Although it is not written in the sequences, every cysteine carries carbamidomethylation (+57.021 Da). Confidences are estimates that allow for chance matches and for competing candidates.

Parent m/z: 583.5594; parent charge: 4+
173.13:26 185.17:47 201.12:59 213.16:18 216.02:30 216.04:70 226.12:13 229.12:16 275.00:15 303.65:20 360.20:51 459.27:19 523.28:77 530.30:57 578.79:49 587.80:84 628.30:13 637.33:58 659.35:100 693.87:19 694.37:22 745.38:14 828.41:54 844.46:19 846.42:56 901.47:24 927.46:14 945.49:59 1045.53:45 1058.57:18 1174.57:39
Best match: VTVDKDSTVIVEGSGGKEAVANR
Confidence: secure
Modifications: none
Molecular formula: C97H167N29O37
Theoretical neutral mass: 2330.2078 Da
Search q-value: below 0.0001
Organism: Streptococcus mutans
Measured neutral mass: 2330.208 Da
Residues the ladder does not order: V1-T2, V3-S7, G13-S14, G16-K17, A21-R23
Fragment assignments: y3 at 360.20, y4 at 459.27, y5 at 530.30, y6 at 659.35, y8 at 844.46, y9 at 901.47, y11 at 1045.53, y11^2 at 523.28, y12 at 1174.57, y12^2 at 587.80, y13^2 at 637.33, y14^2 at 693.87, b2 at 201.12, b7 at 745.38, b8 at 846.42, b9 at 945.49, b10 at 1058.57, y12-18^2 at 578.79, b8-18 at 828.41, b9-18 at 927.46, a2 at 173.13, internal VI-28 at 185.17, internal VI at 213.16, internal VE at 229.12, y14^2 M+1 at 694.37

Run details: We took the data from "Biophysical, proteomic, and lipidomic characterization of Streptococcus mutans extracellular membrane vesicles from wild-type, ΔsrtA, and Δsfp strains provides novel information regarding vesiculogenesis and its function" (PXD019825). The sample is from Streptococcus mutans serotype C. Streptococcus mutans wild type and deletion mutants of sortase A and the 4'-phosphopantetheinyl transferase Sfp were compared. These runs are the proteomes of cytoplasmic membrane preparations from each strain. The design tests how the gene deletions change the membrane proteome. Recorded for this sample: material: cytoplasmic membrane; medium: Terleckyj defined medium; genotype: sfp deletion. The proteins underwent trypsin digestion. Instrument = Q Exactive HF.